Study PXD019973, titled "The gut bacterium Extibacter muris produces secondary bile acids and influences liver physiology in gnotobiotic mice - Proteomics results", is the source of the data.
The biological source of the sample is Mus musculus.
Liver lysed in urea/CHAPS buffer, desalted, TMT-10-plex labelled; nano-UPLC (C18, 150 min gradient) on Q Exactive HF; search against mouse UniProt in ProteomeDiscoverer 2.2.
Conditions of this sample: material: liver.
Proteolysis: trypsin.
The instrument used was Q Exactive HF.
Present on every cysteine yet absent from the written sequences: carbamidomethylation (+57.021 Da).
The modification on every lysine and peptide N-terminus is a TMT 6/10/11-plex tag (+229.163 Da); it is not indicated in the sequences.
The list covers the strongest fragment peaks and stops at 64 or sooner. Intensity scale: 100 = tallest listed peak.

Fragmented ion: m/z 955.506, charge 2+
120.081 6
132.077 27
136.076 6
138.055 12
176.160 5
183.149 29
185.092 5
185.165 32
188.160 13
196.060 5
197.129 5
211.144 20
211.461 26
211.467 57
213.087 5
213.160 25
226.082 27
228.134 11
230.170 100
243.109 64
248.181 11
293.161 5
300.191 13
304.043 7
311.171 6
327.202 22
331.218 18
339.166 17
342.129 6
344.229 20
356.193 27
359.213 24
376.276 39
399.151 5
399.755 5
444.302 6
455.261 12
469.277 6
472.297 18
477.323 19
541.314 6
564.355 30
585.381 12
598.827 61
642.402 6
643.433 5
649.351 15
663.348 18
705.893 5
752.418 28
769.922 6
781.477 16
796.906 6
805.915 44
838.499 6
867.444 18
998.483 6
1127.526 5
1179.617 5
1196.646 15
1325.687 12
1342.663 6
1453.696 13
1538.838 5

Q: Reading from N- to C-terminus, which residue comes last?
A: Residue: alanine (A).

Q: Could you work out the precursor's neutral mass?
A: 1908.997 Da, found by subtracting 1.00728 from the m/z and multiplying the difference by 2.

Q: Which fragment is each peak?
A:
ion	m/z
y3 +PLA	300.191
b1 +E	359.213
b2 +L	472.297
b3 +L	585.381
b4 +G	642.402
b8(2+)	541.314
b9 +D	1196.646
b9(2+)	598.827
b10 +E	1325.687
b10(2+)	663.348
b13(2+) +IGD	805.915
b5-NH3	781.477
b6-NH3	838.499
b9-NH3	1179.617
b13-H2O(2+)	796.906
a1	331.218
a2	444.302
internal-PED	342.129
internal-GPED	399.151
intact tag	230.170

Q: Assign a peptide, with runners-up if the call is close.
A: ELLGRGPEDEIGDPLA
ID confidence: near certain

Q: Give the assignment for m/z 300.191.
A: At m/z 300.191: y3, corresponding to the last 3 residues (PLA), charge 1+.

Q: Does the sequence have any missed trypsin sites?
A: 1 in total, after R5.

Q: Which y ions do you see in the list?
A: y3.

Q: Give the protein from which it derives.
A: Prolow-density lipoprotein receptor-related protein 1 (Lrp1, Q91ZX7), residues 4530 to 4545.